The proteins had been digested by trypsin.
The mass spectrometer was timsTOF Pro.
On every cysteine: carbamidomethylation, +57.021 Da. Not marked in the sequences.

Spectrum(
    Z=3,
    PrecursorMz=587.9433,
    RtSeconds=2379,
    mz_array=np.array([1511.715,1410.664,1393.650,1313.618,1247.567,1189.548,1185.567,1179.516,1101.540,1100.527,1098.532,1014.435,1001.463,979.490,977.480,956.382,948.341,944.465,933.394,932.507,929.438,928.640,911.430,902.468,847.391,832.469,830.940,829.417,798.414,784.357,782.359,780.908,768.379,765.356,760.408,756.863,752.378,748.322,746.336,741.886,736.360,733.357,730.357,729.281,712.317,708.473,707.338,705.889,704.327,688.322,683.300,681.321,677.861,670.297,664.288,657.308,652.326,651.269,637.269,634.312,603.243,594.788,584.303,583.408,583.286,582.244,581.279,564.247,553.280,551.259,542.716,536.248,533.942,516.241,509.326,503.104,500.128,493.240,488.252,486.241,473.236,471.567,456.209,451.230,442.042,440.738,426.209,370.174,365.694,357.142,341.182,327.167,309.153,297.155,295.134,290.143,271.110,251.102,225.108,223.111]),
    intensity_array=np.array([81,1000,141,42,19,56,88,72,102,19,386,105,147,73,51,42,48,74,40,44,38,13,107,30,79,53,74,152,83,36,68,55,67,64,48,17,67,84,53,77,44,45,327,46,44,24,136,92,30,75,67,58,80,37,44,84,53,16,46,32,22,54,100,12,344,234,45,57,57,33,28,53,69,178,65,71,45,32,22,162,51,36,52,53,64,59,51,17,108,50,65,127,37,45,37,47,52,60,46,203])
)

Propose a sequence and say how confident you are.
* SYTPGASPGDVFPSSHR (99%)

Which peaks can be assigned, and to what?
a2 = 223.11, b2 = 251.10, y4 = 486.24, int PGDVF = 516.24, y5 = 583.29, y13++ = 657.31, b7 = 664.29, y6 = 730.36, y7 = 829.42, b10 = 933.39, y8 = 944.47, y9 = 1001.46, b11-H2O = 1014.44, y10 = 1098.53, b12 = 1179.52, y11 = 1185.57, y13 = 1313.62, y14-NH3 = 1393.65, y14 = 1410.66, y15 = 1511.72